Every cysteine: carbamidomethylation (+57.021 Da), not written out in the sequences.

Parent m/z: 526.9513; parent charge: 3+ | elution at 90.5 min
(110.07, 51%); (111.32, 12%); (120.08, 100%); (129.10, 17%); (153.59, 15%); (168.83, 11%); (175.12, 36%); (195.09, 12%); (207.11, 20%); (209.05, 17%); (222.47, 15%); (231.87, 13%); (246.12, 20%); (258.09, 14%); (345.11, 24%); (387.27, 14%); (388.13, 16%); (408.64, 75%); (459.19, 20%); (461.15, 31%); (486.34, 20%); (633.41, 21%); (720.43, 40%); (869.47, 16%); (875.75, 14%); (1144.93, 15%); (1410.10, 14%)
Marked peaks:
120.08,imm F
175.12,y1
246.12,a2
387.27,y3
486.34,y4
633.41,y5
720.43,y6
Likeliest peptide: CIQGFPGVSFVLVR
Est. probability: 90%
PTMs: only the fixed ones | Precursor mass error: -4.3 ppm | Explained intensity: 37% | Protein match: 2-aminoethylphosphonate--pyruvate transaminase (phnW, A0A0K2G858) | Taxon: Nitrospira moscoviensis | Observed mass: 1577.832 Da | Residues the ladder does not order: C1-V8, L12-V13

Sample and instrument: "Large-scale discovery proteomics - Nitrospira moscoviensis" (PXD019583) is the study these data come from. Taxon: Nitrospira moscoviensis. Conditions of this sample: run type: fraction series; strain: M-1; genome: NZ_CP011801.1; material: cells; medium: NOB mineral salts medium with nitrite; setting: membrane bioreactor, steady state; extract: soluble protein fraction, high pH reversed-phase fractionated; fraction: high pH fraction 8. The peptides come from proteins digested with trypsin. Instrument | Q Exactive.